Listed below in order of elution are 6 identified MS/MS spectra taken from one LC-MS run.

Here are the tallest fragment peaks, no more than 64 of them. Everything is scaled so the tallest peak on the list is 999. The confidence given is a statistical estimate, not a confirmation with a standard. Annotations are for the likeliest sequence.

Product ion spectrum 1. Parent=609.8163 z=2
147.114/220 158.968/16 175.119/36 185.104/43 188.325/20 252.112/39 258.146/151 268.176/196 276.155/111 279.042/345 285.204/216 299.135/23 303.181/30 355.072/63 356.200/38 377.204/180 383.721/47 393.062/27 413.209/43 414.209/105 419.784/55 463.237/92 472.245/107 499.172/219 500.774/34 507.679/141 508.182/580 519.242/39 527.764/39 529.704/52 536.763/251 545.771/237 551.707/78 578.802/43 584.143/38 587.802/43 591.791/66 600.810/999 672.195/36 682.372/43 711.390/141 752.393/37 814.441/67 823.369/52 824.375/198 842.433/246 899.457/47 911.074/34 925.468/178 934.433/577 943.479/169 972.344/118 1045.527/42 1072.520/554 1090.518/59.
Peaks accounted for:
y1 147.114
y2 276.155
y3 377.204
y8 934.433
y9 2+ 545.771
b2 285.204
b6 711.390
b6 2+ 356.200
b7 842.433
b8 943.479
b8 2+ 472.245
b9 1072.520
b9 2+ 536.763
y2-H2O 258.146
b2-NH3 268.176
b7-NH3 2+ 413.209
b8-H2O 925.468
b8-H2O 2+ 463.237
b9-H2O 2+ 527.764
a7 814.441
precursor-H2O 2+ 600.810
int(PSN) 299.135
Interpretation: KRPSNQMTEK (high, 99%)
Precursor neutral mass: 1217.618 Da
Residues whose order the peaks leave open: P3-Q6

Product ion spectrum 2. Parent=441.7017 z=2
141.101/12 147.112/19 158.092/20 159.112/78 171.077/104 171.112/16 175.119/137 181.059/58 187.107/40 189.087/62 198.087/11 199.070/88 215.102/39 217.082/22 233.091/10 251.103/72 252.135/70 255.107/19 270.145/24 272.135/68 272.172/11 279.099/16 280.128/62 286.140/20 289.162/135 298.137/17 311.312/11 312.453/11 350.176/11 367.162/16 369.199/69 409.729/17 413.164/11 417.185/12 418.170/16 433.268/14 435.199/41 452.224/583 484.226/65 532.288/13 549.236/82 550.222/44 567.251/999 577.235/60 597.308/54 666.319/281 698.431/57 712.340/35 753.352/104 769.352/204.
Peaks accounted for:
y1 175.119
y2 289.162
y3 452.224
y4 567.251
y5 666.319
y6 753.352
b2 217.082
y1-NH3 158.092
y2-NH3 272.135
y3-NH3 435.199
y4-H2O 549.236
y4-NH3 550.222
b2-H2O 199.070
b3-H2O 298.137
b4-H2O 413.164
a2 189.087
int(SV-CO) 159.112
int(SV) 187.107
int(VD) 215.102
int(DY-CO) 251.103
int(DY) 279.099
Interpretation: ESVDYNR (high, 99%)
Precursor neutral mass: 881.389 Da
Residues whose order the peaks leave open: none

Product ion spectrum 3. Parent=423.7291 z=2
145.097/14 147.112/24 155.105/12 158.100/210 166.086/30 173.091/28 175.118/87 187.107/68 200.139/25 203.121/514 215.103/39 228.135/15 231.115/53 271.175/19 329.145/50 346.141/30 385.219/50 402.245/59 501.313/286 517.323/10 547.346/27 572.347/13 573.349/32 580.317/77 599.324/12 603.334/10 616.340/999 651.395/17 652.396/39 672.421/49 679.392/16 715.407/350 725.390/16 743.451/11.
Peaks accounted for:
y1 175.118
y3 402.245
y4 501.313
y5 616.340
y6 715.407
b2 231.115
b3 346.141
y2-NH3 271.175
y3-NH3 385.219
a2 203.121
int(VD-CO) 187.107
int(NL-CO) 200.139
int(VD) 215.103
int(NL) 228.135
int(DVN) 329.145
Interpretation: MVDVNLR (high, 99%)
Precursor neutral mass: 845.444 Da
Residues whose order the peaks leave open: N5-L6

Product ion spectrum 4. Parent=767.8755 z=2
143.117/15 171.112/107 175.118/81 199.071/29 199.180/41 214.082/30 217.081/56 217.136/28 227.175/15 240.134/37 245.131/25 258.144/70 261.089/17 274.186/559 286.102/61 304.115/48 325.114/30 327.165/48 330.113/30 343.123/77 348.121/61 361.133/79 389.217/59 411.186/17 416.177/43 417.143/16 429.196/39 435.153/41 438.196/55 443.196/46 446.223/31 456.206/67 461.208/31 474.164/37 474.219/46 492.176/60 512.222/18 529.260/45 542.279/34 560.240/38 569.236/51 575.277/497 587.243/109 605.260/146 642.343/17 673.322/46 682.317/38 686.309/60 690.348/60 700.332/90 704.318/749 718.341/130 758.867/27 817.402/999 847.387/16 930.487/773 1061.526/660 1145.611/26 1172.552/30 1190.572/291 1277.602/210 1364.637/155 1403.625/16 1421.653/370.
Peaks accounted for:
y1 175.118
y2 274.186
y3 389.217
y5 575.277
y6 704.318
y7 817.402
y8 930.487
y9 1061.526
y10 1190.572
y11 1277.602
y12 1364.637
y13 1421.653
b2 171.112
b3 258.144
b5 474.219
b6 605.260
b7 718.341
y6-H2O 686.309
y10-H2O 1172.552
b3-H2O 240.134
b4-H2O 327.165
b5-H2O 456.206
b6-H2O 587.243
b7-H2O 700.332
a2 143.117
a5 446.223
a7 690.348
precursor-H2O 2+ 758.867
int(SE-H2O) 199.071
int(LI-CO) 199.180
int(SE) 217.081
int(ML-CO) 217.136
int(LI) 227.175
int(ML) 245.131
int(EM) 261.089
int(SSE-H2O) 286.102
int(SSE) 304.115
int(SEM-H2O) 330.113
int(SEM) 348.121
int(GSSE) 361.133
int(IEGE) 429.196
int(SSEM) 435.153
int(SEML) 461.208
Interpretation: IGSSEMLIEGEDVR (high, 99%)
Precursor neutral mass: 1533.736 Da
Residues whose order the peaks leave open: G10-E11

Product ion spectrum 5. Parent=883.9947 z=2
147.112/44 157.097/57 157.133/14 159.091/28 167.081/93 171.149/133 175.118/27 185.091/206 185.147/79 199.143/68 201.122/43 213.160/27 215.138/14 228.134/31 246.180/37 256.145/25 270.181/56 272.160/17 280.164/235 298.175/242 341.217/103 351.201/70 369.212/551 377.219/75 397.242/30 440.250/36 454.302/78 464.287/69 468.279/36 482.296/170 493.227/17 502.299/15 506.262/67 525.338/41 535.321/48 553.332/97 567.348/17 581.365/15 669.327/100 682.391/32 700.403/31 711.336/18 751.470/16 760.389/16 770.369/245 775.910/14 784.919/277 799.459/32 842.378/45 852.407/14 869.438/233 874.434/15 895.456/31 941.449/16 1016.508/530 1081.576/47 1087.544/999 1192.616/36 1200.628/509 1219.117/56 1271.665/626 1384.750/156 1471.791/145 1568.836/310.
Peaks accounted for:
y1 147.112
y2 246.180
y3 377.219
y4 506.262
y5 669.327
y6 770.369
y7 869.438
y8 1016.508
y9 1087.544
y10 1200.628
y11 1271.665
y12 1384.750
y13 1471.791
y14 1568.836
y14 2+ 784.919
b2 199.143
b6 567.348
b8 751.470
y7-NH3 852.407
y14-H2O 2+ 775.910
a2 171.149
int(PS-CO) 157.097
int(PS-H2O) 167.081
int(PS) 185.091
int(SI) 201.122
int(SIA) 272.160
int(PSI-H2O) 280.164
int(PSI) 298.175
int(PSIA) 369.212
int(VPSI) 397.242
int(PSIAI) 482.296
int(VTYE) 493.227
int(PSIAIA) 553.332
Interpretation: VVPSIAIAFVTYEMVK (high, 99%)
Precursor neutral mass: 1765.975 Da
Residues whose order the peaks leave open: none

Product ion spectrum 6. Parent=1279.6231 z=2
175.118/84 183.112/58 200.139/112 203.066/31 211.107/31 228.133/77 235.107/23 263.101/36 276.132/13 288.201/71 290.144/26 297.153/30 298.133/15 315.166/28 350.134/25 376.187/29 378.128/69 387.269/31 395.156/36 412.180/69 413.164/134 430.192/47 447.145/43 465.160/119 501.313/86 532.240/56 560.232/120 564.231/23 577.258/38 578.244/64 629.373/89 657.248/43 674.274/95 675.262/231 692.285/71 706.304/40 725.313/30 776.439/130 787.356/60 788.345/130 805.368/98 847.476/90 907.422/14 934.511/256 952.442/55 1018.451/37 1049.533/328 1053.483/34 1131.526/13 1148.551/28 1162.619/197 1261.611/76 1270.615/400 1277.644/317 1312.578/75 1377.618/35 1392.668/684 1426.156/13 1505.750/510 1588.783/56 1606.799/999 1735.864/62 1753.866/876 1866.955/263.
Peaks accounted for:
y1 175.118
y2 288.201
y3 387.269
y4 501.313
y5 629.373
y6 776.439
y7 847.476
y8 934.511
y9 1049.533
y10 1162.619
y11 1277.644
y12 1392.668
y13 1505.750
y14 1606.799
y15 1753.866
y16 1866.955
b2 228.133
b3 315.166
b4 430.192
b5 577.258
b6 692.285
b7 805.368
b8 952.442
b9 1053.483
y14-H2O 1588.783
y15-H2O 1735.864
b2-NH3 211.107
b3-H2O 297.153
b4-H2O 412.180
b4-NH3 413.164
b5-NH3 560.232
b6-H2O 674.274
b6-NH3 675.262
b7-H2O 787.356
b7-NH3 788.345
b10-H2O 1148.551
a2 200.139
precursor-H2O 2+ 1270.615
int(SD) 203.066
int(DF-CO) 235.107
int(DF) 263.101
int(FQ) 276.132
int(SDF) 350.134
int(FDL) 376.187
int(DFD) 378.128
int(SDFD) 465.160
Interpretation: QVSDFDLFTLDDIDSAFQNVIR (high, 99%)
Precursor neutral mass: 2557.232 Da
Residues whose order the peaks leave open: Q1-V2

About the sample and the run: The sample is from Arabidopsis thaliana. Proteins were proteolysed with trypsin.